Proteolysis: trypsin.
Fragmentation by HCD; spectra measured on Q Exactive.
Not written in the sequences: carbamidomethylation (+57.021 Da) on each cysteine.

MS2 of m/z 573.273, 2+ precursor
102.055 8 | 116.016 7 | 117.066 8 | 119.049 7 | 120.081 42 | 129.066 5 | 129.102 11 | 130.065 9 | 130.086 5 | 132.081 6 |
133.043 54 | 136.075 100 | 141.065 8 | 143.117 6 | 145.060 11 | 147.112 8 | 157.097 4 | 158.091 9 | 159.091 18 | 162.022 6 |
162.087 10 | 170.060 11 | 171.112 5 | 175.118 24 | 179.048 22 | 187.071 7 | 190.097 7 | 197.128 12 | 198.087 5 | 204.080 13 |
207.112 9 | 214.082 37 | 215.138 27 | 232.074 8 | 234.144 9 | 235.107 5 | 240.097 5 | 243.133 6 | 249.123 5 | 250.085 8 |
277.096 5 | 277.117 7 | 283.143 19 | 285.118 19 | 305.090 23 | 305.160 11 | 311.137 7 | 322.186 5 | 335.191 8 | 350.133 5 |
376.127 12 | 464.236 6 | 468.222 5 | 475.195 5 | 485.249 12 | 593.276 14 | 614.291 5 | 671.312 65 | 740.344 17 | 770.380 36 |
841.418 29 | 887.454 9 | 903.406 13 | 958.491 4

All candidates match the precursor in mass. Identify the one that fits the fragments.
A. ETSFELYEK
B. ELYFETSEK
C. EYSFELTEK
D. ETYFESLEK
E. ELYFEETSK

Candidate E: ELYFEETSK. Totals of matched b and y ions: 1 for A, 6 for B, 1 for C, 1 for D and 8 for E.

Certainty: 99%
Assigned peaks:
* 102.055 = a1
* 120.081 = F immonium
* 129.102 = y1-H2O
* 130.086 = y1-NH3
* 136.075 = Y immonium
* 147.112 = y1
* 215.138 = a2
* 234.144 = y2
* 243.133 = b2
* 335.191 = y3
* 464.236 = y4
* 593.276 = y5
* 740.344 = y6
* 903.406 = y7